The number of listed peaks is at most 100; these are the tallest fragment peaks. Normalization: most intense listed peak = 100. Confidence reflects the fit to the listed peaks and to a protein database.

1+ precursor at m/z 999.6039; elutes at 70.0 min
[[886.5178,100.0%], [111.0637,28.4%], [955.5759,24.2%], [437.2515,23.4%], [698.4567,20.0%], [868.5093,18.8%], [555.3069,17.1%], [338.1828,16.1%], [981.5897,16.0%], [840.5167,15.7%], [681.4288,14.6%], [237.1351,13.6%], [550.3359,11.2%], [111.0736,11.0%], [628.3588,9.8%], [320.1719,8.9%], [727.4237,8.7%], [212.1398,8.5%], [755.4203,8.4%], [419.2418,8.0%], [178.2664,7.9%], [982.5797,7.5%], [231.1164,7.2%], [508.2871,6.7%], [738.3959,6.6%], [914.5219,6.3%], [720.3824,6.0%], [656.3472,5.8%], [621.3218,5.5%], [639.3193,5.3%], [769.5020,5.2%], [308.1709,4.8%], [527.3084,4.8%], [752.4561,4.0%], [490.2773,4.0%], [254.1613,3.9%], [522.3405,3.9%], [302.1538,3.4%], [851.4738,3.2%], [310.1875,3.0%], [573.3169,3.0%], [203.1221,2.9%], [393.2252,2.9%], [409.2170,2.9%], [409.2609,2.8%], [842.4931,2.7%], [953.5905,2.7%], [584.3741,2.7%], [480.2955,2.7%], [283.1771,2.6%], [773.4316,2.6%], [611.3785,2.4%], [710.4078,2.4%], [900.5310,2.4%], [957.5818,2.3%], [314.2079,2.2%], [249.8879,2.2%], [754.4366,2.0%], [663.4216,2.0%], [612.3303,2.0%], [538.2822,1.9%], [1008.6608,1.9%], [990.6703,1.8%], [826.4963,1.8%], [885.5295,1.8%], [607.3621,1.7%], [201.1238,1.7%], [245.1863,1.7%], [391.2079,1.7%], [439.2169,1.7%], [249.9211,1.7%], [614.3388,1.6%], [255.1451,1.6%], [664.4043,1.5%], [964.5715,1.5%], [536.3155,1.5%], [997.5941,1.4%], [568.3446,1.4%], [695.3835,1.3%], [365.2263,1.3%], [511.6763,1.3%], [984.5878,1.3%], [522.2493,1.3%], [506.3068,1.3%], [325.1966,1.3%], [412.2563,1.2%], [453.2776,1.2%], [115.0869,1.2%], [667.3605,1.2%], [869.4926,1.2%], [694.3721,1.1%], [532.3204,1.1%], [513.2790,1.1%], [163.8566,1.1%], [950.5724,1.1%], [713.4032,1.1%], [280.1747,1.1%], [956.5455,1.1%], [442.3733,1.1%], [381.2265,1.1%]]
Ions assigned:
203.1221,a(2)
231.1164,b(2)
245.1863,y(2)
302.1538,b(3)
314.2079,internal TVL
325.1966,internal APR
538.2822,b(5)-NH3
555.3069,b(5)
584.3741,y(5)-NH3
681.4288,y(6)-NH3
698.4567,y(6)
738.3959,b(7)-NH3
755.4203,b(7)
840.5167,a(8)
851.4738,b(8)-NH3
868.5093,b(8)
900.5310,y(8)
981.5897,p-H2O
982.5797,p-NH3
Best match: VMAPRTVLL
Confidence: 0.99
Alternatives: none
Modified residues: none
Elemental formula: C45H82N12O11S
Monoisotopic mass: 998.5947 Da
Bonds covered: 6 of 8
Protein: HLA class I histocompatibility antigen, B alpha chain (HLA-B, P01889)
Residues: 3-11
Species: Homo sapiens
Measured neutral mass: 998.597 Da
Residues the ladder does not order: P4-R5, T6-V7

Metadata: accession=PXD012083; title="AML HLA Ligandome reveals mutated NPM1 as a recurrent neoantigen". Derived from Homo sapiens. Sample conditions: clinical group: acute myeloid leukemia; extract: HLA-bound peptides (immunoprecipitation). The peptides went into the measurement without being digested by a protease. Fragmentation was carried out by HCD.